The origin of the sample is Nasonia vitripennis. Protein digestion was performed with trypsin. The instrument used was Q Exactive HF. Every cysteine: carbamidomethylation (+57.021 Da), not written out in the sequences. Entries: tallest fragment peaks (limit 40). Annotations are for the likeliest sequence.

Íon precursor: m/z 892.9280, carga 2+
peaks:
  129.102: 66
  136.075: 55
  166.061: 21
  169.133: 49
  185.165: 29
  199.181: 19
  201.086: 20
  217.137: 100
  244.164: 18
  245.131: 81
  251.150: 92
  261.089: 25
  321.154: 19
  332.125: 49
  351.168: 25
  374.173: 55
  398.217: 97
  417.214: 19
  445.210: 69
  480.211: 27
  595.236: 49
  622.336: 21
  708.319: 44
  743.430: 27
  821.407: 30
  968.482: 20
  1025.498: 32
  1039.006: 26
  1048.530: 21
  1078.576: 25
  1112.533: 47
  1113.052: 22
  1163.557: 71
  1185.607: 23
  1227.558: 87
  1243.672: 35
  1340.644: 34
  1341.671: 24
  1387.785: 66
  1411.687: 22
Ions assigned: y1-H2O (129.10), EA internal (201.09), a2 (217.14), b2 (245.13), ME internal (261.09), MEA internal (332.13), y3 (351.17), b3 (374.17), a4 (417.21), b4 (445.21), y4 (480.21), y5 (595.24), y6 (708.32), y7 (821.41), y8 (968.48), y9 (1025.50), y10-CH4SO (1048.53), y10 (1112.53), y11-CH4SO (1163.56), y11 (1227.56), y12 (1340.64), y13 (1411.69)
Assignment: IMEAIDSGFIIDEM[+15.9949]GK
ID confidence: confident
Error: +2.4 ppm | Share of listed intensity explained: 60% | Cleavages seen: 12 of 15 | Protein's organism: Nasonia vitripennis | Measured neutral mass: 1783.841 Da | Order not shown by the fragments: I1-M2, M14-K16